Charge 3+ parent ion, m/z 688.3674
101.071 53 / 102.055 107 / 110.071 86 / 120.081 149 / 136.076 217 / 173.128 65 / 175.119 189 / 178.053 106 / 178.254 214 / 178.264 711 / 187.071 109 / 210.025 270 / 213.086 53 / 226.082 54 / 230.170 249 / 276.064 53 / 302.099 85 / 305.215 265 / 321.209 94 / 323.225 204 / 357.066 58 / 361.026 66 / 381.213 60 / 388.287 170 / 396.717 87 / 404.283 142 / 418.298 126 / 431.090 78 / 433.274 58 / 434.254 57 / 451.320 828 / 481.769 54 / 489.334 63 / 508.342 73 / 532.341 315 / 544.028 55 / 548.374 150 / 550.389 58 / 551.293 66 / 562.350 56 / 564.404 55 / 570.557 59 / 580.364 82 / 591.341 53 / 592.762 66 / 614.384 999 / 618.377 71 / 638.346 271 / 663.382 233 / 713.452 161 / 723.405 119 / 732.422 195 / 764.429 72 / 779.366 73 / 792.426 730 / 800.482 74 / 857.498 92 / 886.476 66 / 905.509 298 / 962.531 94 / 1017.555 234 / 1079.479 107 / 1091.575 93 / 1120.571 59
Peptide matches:
* [TMTpro]-VQMELGEDGSVYK[TMTpro]: 0.90
Modifications: a TMTpro tag on the N-terminus and a TMTpro tag on K13
Mass error: -4.8 ppm
Share of listed intensity explained: 49%
Bonds covered: 12 of 12
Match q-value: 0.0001
Protein: Ral guanine nucleotide dissociation stimulator-like 2 (Rgl2, Q61193)
Location: 655-667
Organism: Mus musculus
Observed mass: 2062.080 Da
Stretches of unproven order: none
Peak identities: {"Q immonium": 101.071, "E immonium": 102.055, "Y immonium": 136.076, "int(GE)": 187.071, "int(GED)": 302.099, "intact tag": 305.215, "b1": 404.283, "y1": 451.320, "b2": 532.341, "y7(2+)": 551.293, "y2": 614.384, "b3": 663.382, "y3": 713.452, "a4": 764.429, "b4": 792.426, "y4": 800.482, "y5": 857.498, "b5": 905.509, "b6": 962.531, "b7": 1091.575}

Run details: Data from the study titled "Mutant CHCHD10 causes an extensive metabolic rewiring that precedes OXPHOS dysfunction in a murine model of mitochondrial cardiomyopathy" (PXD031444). The biological material was derived from Mus musculus. Heart tissue was minced, homogenized and lysed in 9 M urea, 50 mM Tris pH 8 with phosphatase and protease inhibitors. LC-MS/MS was run on an Orbitrap Fusion Lumos. Recorded for this sample: material: heart. The protease here was trypsin. MS2 spectra: HCD, acquired on Orbitrap Fusion Lumos.